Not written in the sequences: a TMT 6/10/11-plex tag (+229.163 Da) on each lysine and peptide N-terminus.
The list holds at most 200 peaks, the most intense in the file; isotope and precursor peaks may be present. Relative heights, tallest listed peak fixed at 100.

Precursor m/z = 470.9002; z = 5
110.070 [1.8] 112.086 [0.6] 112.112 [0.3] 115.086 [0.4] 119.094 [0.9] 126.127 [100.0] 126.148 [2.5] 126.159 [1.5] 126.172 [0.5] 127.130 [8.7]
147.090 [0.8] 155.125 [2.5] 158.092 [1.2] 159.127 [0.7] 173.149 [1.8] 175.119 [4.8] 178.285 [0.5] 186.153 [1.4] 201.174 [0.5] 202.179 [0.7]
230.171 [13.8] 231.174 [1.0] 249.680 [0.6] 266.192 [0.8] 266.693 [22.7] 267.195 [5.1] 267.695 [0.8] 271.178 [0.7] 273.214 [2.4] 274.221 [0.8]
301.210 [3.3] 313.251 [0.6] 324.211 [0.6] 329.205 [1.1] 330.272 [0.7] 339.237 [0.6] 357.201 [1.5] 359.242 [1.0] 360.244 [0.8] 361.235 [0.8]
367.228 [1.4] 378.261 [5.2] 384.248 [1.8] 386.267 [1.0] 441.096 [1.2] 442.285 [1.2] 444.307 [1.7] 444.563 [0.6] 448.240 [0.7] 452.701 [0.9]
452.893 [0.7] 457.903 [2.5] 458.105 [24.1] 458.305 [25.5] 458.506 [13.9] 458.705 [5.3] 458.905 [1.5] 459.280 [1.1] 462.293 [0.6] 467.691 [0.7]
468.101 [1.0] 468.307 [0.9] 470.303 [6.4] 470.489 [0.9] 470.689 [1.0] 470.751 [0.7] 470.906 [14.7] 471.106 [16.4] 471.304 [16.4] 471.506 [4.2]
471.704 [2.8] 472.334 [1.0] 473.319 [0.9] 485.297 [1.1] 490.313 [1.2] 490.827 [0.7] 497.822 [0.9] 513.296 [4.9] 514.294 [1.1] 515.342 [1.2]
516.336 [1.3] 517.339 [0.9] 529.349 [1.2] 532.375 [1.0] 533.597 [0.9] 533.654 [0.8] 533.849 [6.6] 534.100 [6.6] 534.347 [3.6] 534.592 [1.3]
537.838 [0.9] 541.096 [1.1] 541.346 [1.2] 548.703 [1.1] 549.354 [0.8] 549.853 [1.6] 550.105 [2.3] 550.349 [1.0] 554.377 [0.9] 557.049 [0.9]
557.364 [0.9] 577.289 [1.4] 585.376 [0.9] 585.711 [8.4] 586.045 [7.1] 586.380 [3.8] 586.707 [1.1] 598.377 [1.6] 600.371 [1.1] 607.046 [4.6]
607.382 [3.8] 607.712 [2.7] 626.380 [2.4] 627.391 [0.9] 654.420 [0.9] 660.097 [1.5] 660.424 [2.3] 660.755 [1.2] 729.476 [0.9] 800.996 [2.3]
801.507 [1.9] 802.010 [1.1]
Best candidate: AM[Oxidation]ELLKVSKDKR
Conf.: 98%
Theoretical neutral mass: 2349.4589 Da
Observed mass: 2349.465 Da
Stretches of unproven order: L5-K9
Interpreted peaks: 112.086 [imm(R-NH3)]; 126.127 [reporter]; 127.130 [reporter]; 158.092 [y1-NH3+]; 175.119 [y1+]; 230.171 [cleaved tag]; 231.174 [cleaved tag iso1]; 266.693 [y2++]; 267.195 [y2++ iso1]; 267.695 [y2++ iso2]; 273.214 [a1+]; 301.210 [b1+]; 324.211 [y3++]; 384.248 [b2-CH4SO+]; 448.240 [b2+]; 458.105 [p-CH4SO^5]; 458.305 [p-CH4SO^5 iso1]; 458.506 [p-CH4SO^5 iso2]; 458.705 [p-CH4SO^5 iso3]; 515.342 [y2-NH3+]; 532.375 [y2+]; 537.838 [y5-NH3++]; 554.377 [y8+++]; 577.289 [b3+]; 607.046 [b10+++]; 607.382 [b10+++ iso1]; 607.712 [b10+++ iso2]

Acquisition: Organisms in this study: Homo sapiens and Rattus norvegicus. Digestion: Arg-C. Acquisition details: instrument Orbitrap Fusion Lumos, fragmentation HCD.